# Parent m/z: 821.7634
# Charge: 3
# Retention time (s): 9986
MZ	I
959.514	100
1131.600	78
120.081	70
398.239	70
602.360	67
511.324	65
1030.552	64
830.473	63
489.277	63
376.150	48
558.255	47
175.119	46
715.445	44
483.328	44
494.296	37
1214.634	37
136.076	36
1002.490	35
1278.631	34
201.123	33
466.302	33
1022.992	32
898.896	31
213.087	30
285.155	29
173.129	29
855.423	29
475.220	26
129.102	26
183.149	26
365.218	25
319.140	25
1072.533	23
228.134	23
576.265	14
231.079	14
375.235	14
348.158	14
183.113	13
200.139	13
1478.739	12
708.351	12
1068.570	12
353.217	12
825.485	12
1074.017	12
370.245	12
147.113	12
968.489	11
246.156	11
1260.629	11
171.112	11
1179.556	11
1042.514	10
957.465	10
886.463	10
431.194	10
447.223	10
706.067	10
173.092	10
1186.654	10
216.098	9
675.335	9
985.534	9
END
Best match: LGLNIPDYVTVM[Oxidation]TAEDIINTVR (confidence 99%)
Formula: C108H179N27O36S; Intensity explained: 69%; Bond coverage: 15 of 21; Order taken from the database: L1-G2, L3-N4, P6-Y8, T10-V11, T20-V21
Labelled peaks: 175.119 (y1), 375.235 (y3), 489.277 (y4), 602.360 (y5), 715.445 (y6), 830.473 (y7), 959.514 (y8), 1030.552 (y9), 1131.600 (y10), 1278.631 (y11), 1478.739 (y13), 171.112 (b2), 398.239 (b4), 511.324 (b5), 886.463 (b8), 985.534 (b9), 1214.634 (y11-CH4SO), 1260.629 (y11-H2O), 494.296 (b5-NH3), 1068.570 (b10-H2O), 370.245 (a4), 483.328 (a5), 173.092 (int TA), 173.129 (int VT-CO), 183.113 (int VT-H2O), 200.139 (int LN-CO), 201.123 (int VT), 213.087 (int PD), 216.098 (int NT), 228.134 (int LN), 285.155 (int GLN), 348.158 (int TVM[Oxidation]), 376.150 (int PDY), 447.223 (int VTVM[Oxidation]), 475.220 (int PDYV), 576.265 (int PDYVT), 675.335 (int PDYVTV), 136.076 (immonium Y)

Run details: Proteins extracted in Laemmli buffer with DTT, sonication, 95 °C, then urea; SDS-PAGE in-gel tryptic digest; label-free nanoLC-MS/MS on C18 with Q Exactive HF, data-dependent top-20 HCD; X!Tandem search against metagenomes. Conditions of this sample: organism: microbial mat metagenome (Epsilon- and Gammaproteobacteria); material: filamentous microbial biofilm; setting: shallow-water marine gas vent, about 3 m depth; extract: total protein, Laemmli buffer and urea, in-gel trypsin digest; method: label-free nanoLC-MS/MS, C18, Q Exactive HF, data-dependent acquisition. Proteins were cut into peptides with trypsin.